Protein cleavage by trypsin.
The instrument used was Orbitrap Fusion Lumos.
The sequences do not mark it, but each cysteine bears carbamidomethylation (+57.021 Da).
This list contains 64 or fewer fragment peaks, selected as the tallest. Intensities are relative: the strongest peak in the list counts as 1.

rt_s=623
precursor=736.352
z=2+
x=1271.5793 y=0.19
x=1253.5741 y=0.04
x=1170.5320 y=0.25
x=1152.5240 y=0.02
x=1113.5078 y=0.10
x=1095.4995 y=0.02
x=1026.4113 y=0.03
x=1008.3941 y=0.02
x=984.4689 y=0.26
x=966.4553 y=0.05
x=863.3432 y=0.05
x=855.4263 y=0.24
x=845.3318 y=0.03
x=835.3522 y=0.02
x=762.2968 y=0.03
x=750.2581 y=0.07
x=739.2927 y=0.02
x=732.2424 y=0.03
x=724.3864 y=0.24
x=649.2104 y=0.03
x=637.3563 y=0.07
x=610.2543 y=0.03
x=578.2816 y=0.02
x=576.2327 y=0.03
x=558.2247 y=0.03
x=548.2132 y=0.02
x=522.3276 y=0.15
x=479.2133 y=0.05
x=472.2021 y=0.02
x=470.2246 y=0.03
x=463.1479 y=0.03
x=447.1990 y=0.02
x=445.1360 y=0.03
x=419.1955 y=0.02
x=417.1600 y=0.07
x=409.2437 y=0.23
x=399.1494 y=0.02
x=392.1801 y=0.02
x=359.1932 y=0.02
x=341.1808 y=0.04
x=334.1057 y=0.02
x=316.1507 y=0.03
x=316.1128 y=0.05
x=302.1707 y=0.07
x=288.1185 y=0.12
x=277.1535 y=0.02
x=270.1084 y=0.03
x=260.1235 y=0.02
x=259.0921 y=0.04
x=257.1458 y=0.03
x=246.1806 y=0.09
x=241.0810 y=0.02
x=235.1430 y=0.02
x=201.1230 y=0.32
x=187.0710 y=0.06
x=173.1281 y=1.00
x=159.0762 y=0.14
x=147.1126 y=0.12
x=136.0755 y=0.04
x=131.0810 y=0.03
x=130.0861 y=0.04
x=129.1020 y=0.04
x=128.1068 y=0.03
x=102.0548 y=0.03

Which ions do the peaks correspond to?
ion	m/z
y1	147.11
y2	246.18
y3	409.24
y4	522.33
y5	637.36
y6	724.39
y7	855.43
y8	984.47
y9	1113.51
y10	1170.53
y11	1271.58
b2	201.12
b3	302.17
b4	359.19
b8	835.35
y1-18	129.10
y1-17	130.09
y8-18	966.46
y9-18	1095.50
y10-18	1152.52
y11-18	1253.57
b4-18	341.18
b5-18	470.22
a2	173.13
int(TG-28)	131.08
int(TG)	159.08
int(GE)	187.07
int(EE-18)	241.08
int(EE)	259.09
int(TGE-18)	270.11
int(IY)	277.15
int(TGE)	288.12
int(GEE)	316.11
int(SDI)	316.15
int(MSD)	334.11
int(DIY)	392.18
int(TGEE)	417.16
int(EMSD)	463.15
int(SDIY)	479.21
E immonium	102.05
Y immonium	136.08

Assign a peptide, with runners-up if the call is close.
SITGEEMSDIYVK, high